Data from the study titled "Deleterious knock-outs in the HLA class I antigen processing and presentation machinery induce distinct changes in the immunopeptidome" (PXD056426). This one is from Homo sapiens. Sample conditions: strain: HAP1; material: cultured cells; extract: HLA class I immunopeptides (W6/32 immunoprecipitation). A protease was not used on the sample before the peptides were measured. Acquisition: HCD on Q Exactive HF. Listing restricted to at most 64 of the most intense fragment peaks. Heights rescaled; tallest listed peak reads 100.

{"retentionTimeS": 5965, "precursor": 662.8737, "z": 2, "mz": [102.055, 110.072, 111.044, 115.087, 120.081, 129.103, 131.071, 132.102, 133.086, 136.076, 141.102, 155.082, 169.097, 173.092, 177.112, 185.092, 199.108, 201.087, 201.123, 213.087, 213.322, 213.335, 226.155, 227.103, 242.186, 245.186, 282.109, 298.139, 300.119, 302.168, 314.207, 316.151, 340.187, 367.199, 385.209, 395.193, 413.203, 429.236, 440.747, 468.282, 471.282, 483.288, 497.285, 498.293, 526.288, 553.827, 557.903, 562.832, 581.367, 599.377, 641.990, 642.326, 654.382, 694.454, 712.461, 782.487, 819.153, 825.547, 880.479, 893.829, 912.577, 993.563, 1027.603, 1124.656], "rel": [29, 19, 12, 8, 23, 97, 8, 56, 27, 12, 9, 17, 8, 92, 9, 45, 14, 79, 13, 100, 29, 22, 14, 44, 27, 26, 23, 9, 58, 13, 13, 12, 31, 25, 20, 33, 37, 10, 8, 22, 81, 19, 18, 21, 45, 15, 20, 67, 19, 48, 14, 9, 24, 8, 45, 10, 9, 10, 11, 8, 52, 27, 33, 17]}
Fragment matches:
imm. E: 102.055
y1: 132.102
a2: 173.092
b2: 201.087
y2: 245.186
internal PDS-H2O: 282.109
b3: 298.139
internal PDS: 300.119
internal SIL: 314.207
internal DSI: 316.151
internal PEL: 340.187
internal PDSI: 413.203
internal DSIL: 429.236
internal LKPE: 468.282
y4: 471.282
internal PDSIL: 526.288
y10-H2O^2: 553.827
y10^2: 562.832
y5-H2O: 581.367
y5: 599.377
internal PDSILK: 654.382
y6-H2O: 694.454
y6: 712.461
y7: 825.547
y8: 912.577
y9: 1027.603
y10: 1124.656
Plausible peptides:
1. AEPDSILKPELL (99%)
Chemical formula: C60H101N13O20; Calculated mass: 1323.7286 Da; Precursor error: +3.2 ppm; From protein: UBX domain-containing protein 6 (UBXN6, Q9BZV1); Order taken from the database: A1-E2, P9-E10